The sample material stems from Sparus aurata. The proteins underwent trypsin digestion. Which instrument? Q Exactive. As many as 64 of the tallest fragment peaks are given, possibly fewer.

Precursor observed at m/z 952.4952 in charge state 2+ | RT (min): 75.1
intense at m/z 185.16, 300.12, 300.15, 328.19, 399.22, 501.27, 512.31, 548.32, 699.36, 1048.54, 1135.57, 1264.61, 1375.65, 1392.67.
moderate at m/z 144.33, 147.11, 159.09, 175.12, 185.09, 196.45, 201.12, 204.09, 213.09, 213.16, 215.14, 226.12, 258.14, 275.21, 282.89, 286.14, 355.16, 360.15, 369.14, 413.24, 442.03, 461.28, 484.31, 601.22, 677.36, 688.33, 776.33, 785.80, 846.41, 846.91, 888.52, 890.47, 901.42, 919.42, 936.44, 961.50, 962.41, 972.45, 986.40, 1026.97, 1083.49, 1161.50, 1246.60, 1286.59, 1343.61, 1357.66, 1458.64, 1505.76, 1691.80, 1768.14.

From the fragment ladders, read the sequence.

Precursor (2+) at m/z 952.4952: neutral mass 1902.976 Da.

y series, read from the C-terminus, starting from water plus a proton (19.018):
y1 147.11: +128.09 = K
y2 275.21: +128.10 = K
y3 461.28: +186.07 = W
y4 548.32: +87.04 = S
y5 677.36: +129.04 = E
y7 890.47: +213.11 = a gap that may be G + R, or N + V (this step gives no order)
y8 961.50: +71.03 = A
y9 1048.54: +87.04 = S
y10 1135.57: +87.03 = S
y11 1264.61: +129.04 = E
y12 1392.67: +128.06 = Q
y13 1505.76: +113.09 = L/I
What remains between the final y ion and the whole peptide (MH+)? 398.22 = a gap that this step does not resolve

The b series is read from the N-terminus and starts from a proton (1.007):
b2 213.16: +212.15 = a gap that may be L/I + V (this step gives no order)
b3 328.19: +115.03 = D
b4 399.22: +71.03 = A
b5 512.31: +113.09 = L/I

Putting the steps together: {212.15}DALQESSA{213.11}ESWKK. This is not a full sequence. L is written for L/I.

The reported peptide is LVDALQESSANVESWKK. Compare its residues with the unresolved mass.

LV weighs 212.152, for the gap of 212.15.
NV weighs 213.111, for the gap of 213.11.
Calculated mass 1902.969 Da; observed 1902.976 Da.

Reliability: 99%
Labelled peaks:
mz,ion
147.11,y1
159.09,Imm-W
185.16,a2
213.16,b2
275.21,y2
286.14,internal VDA
300.15,internal DAL
328.19,b3
399.22,b4
461.28,y3
484.31,a5
512.31,b5
548.32,y4
677.36,y5
688.33,y12-17^2
846.41,y15^2
846.91,y15^2+i
890.47,y7
961.50,y8
1048.54,y9
1135.57,y10
1246.60,y11-18
1264.61,y11
1375.65,y12-17
1392.67,y12
1505.76,y13
1691.80,y15
Probably co-isolated: SPDFNGWQASDPTPQEK (2+, m/z 952.43): b2 185.09, b3 300.12, y4 501.27, y6 699.36, y8 901.42, y9 972.45, y11 1286.59, y12 1343.61